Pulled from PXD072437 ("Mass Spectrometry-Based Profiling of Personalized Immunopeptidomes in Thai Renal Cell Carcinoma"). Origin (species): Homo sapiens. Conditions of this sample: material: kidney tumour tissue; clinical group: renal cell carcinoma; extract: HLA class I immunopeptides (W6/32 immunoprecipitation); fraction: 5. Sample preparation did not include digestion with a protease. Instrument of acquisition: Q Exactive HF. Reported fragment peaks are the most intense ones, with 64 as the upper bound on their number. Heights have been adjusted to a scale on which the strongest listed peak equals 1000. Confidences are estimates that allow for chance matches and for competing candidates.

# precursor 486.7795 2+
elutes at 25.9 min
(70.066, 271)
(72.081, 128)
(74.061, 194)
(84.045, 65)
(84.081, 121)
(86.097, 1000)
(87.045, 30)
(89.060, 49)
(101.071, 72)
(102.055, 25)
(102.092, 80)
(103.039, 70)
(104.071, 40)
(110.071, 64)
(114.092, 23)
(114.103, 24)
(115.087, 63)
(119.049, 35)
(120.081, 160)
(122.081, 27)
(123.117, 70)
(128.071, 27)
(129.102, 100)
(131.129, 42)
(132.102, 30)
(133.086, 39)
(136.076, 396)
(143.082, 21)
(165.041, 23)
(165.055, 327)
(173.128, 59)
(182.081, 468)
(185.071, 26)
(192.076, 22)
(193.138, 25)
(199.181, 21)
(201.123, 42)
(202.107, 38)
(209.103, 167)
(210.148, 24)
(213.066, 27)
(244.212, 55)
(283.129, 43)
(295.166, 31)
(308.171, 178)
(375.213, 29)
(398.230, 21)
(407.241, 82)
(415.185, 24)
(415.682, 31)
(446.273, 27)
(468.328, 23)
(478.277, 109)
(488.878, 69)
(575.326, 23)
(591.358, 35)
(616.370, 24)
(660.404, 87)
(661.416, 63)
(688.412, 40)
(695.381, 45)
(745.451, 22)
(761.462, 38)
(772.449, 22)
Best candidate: AHVVALSLY (very strong)
Modified residues: none | Molecular formula: C46H73N11O12 | Calculated monoisotopic mass: 971.5440 Da | Bonds covered: 7 of 8 | Precursor neutral mass: 971.544 Da | Order not fixed by the main ion series: A1-H2
Annotated peaks:
imm V: 72.081
imm L/I: 86.097
imm H: 110.071
imm Y: 136.076
internal LS-CO: 173.128
y(1): 182.081
internal LS: 201.123
b(2): 209.103
y(2): 295.166
b(3): 308.171
b(4): 407.241
b(5): 478.277
b(6): 591.358